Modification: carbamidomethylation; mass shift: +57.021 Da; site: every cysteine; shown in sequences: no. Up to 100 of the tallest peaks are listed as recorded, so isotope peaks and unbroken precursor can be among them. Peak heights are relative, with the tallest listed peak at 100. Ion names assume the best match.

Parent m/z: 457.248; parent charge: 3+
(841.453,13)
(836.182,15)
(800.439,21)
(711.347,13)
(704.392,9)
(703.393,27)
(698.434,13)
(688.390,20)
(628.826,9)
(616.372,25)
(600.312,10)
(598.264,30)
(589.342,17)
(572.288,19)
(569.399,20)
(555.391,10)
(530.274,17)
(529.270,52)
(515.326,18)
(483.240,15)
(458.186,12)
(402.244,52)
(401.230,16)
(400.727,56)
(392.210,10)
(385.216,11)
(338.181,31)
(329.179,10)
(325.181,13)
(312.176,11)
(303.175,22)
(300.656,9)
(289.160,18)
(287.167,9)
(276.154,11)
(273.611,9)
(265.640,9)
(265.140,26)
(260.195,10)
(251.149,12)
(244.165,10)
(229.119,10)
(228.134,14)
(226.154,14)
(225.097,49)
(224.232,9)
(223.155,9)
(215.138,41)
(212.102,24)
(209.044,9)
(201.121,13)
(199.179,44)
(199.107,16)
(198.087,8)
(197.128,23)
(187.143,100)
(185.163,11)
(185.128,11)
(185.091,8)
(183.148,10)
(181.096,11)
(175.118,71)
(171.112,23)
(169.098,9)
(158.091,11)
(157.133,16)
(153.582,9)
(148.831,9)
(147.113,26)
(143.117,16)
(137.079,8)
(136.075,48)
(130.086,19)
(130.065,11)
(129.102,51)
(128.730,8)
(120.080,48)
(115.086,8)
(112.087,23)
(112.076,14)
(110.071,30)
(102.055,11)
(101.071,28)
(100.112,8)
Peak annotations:
y1 +R	175.118
y2 +N	289.160
y3 +L	402.244
y4 +L	515.326
y5 +T	616.372
b2 +SH	225.097
b3 +I	338.181
y1-NH3	158.091
y3-NH3	385.216
y7-H2O++	400.727
Imm-H	110.071
Imm-R-NH3	112.087
y7-H2O++ iso1	401.230
Call: SHIVDTTTLLNR
ID confidence: 99%
Elemental formula: C58H100N18O20
Share of listed intensity explained: 24%
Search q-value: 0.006
From protein: Adenylosuccinate synthetase (purA, A0A0K2GHK8)
Taxon: Nitrospira moscoviensis
Precursor neutral mass: 1368.722 Da
Order not fixed by the main ion series: S1-H2, V4-T7

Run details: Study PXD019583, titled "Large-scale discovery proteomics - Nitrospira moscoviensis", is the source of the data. Sample from Nitrospira moscoviensis. Sample conditions: run type: fraction series; strain: M-1; genome: NZ_CP011801.1; material: cells; medium: NOB mineral salts medium with nitrite; setting: membrane bioreactor, steady state; extract: soluble protein fraction, high pH reversed-phase fractionated; fraction: high pH fraction 5. Digestion was done with trypsin. The instrument in this experiment was Q Exactive.